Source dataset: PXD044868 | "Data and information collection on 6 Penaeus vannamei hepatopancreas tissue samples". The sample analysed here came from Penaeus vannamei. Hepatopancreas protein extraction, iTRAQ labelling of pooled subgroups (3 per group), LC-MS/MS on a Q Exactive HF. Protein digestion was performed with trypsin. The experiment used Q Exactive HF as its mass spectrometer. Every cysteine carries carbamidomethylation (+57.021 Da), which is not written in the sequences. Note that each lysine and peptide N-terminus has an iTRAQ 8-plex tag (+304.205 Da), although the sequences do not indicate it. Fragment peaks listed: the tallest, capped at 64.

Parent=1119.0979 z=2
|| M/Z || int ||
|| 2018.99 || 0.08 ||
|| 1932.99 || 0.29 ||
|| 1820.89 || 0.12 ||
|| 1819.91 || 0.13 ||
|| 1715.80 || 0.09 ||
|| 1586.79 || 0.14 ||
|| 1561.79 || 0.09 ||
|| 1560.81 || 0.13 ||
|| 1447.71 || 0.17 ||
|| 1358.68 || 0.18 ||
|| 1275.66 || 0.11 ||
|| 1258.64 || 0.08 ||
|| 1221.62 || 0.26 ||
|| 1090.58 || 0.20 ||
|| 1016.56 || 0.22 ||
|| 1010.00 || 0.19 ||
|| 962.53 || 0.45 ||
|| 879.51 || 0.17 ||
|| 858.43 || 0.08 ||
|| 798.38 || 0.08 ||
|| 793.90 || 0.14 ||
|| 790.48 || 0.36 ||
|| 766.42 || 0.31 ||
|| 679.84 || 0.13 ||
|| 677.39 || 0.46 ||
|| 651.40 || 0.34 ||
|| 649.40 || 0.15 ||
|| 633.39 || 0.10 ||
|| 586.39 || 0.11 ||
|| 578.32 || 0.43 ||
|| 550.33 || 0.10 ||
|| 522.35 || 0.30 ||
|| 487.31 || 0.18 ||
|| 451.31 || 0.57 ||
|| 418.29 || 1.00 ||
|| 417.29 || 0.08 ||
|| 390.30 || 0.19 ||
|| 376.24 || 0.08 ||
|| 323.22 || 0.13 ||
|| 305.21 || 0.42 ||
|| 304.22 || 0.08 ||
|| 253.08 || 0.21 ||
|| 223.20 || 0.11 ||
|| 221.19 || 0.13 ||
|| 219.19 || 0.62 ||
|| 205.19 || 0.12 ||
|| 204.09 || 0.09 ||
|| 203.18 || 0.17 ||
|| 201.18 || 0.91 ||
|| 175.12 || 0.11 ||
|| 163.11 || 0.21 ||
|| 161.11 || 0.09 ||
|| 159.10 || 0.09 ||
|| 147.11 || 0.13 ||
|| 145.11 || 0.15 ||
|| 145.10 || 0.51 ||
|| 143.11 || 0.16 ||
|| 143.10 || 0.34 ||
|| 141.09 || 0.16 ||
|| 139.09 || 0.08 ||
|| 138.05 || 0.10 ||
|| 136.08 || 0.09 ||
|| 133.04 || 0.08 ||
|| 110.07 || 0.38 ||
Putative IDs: {"ICVLGDQMHIDEAK": "firm, 99%"}
Modified residues: only the fixed ones
Molecular formula: C82[13C]14H161N25[15N]2O29S2
Explained intensity: 56%
Bonds covered: 12 of 13
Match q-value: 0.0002
Protein's organism: Penaeus vannamei
Measured neutral mass: 2236.181 Da
Ion assignments:
m/z 110.07: immonium H
m/z 133.04: immonium C(cam)
m/z 305.21: cleaved tag
m/z 390.30: a1
m/z 418.29: b1
m/z 451.31: y1
m/z 522.35: y2
m/z 550.33: a2
m/z 578.32: b2
m/z 633.39: y3-H2O
m/z 649.40: a3
m/z 651.40: y3
m/z 677.39: b3
m/z 679.84: b9^2
m/z 766.42: y4
m/z 790.48: b4
m/z 793.90: b11^2
m/z 858.43: b12^2
m/z 879.51: y5
m/z 962.53: b6
m/z 1016.56: y6
m/z 1090.58: b7
m/z 1221.62: b8
m/z 1258.64: y8-NH3
m/z 1275.66: y8
m/z 1358.68: b9
m/z 1447.71: y10
m/z 1560.81: y11
m/z 1586.79: b11
m/z 1819.91: y13